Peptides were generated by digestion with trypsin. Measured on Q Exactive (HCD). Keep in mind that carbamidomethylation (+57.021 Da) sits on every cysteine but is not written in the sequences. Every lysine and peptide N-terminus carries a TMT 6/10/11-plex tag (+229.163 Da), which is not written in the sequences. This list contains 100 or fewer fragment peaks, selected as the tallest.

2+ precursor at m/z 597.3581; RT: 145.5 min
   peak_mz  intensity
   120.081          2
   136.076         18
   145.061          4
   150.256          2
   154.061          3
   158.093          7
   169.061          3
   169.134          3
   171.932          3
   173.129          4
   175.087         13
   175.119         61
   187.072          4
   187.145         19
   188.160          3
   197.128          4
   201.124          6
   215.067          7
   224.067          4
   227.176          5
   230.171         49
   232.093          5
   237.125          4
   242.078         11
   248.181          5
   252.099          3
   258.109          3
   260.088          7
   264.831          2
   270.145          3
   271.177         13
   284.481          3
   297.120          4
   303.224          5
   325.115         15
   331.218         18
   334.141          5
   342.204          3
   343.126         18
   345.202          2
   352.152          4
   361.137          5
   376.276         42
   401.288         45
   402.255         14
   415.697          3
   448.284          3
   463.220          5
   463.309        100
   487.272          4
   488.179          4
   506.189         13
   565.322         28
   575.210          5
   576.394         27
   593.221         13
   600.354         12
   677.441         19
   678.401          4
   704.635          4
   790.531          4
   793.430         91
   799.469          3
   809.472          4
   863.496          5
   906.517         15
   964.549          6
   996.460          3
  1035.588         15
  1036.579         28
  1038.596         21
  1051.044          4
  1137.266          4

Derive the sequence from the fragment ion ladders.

In neutral form, the 2+ precursor at m/z 597.3581 has a mass of 1192.702 Da.

y ions read from the C-terminal end; the starting point is water plus a proton (19.018):
y1 175.119: +156.101 = R
y3 401.288: +226.169 = tentatively L/I + L/I
y? 863.496: +462.208 = unidentified residues
How far from the last y ion to MH+? 330.21 = T with the terminal +229.16

Start at 1.007 (a proton) and follow the b series from the N-terminus:
b1 331.218: +330.211 = T with the terminal +229.16
b2 402.255: +71.037 = A
b3 565.322: +163.067 = Y
b4 678.401: +113.079 = L/I
b5 793.430: +115.029 = D
b6 906.517: +113.087 = L/I
Beyond the last b ion, up to the whole peptide (MH+, less water): 269.18 = a gap consistent with L/I + R

Joining the ladders at b 906.517 and y 175.119: 113.08 = L/I

With a calculated mass of 1192.702 Da, TAYLDLLR is the matched peptide. These steps cannot tell L from I.

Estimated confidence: 98%
Peak identities:
y1 175.119
y3 401.288
y7 863.496
b1 331.218
b2 402.255
b3 565.322
b4 678.401
b5 793.430
b6 906.517
y1-NH3 158.093
y2-NH3 271.177
a1 303.224
internal-LDL 342.204
internal-AYLD 463.220
imm(Y) 136.076
tag ion 230.171